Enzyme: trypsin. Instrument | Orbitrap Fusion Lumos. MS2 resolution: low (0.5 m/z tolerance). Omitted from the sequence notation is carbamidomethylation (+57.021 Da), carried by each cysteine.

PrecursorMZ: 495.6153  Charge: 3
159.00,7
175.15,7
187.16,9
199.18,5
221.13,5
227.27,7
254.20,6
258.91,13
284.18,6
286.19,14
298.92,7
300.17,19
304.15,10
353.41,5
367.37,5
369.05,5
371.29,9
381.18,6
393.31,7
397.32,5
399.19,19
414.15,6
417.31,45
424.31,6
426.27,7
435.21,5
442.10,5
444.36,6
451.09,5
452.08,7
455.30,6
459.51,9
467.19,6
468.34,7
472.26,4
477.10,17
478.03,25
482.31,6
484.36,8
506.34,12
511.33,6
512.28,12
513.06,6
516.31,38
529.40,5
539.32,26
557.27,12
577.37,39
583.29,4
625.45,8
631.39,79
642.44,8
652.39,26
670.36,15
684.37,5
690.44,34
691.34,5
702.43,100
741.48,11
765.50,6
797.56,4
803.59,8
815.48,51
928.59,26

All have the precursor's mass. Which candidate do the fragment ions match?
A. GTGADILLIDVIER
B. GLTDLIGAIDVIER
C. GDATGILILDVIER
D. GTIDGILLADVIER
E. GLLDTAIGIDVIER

The answer is D. Matched b and y ions per candidate: 8 for A, 9 for B, 7 for C, 13 for D and 10 for E.

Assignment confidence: 0.99
Ion assignments:
b2	159.00
y1	175.15
b3-H2O	254.20
y4++	258.91
y2-H2O	286.19
y2	304.15
y3-H2O or y7-H2O++	399.19
y3	417.31
b5-H2O	426.27
b5	444.36
y4	516.31
b6-H2O	539.32
b6	557.27
y5	631.39
b7-H2O	652.39
b7	670.36
y6-H2O	684.37
y6	702.43
b8-H2O	765.50
y7	815.48
y8	928.59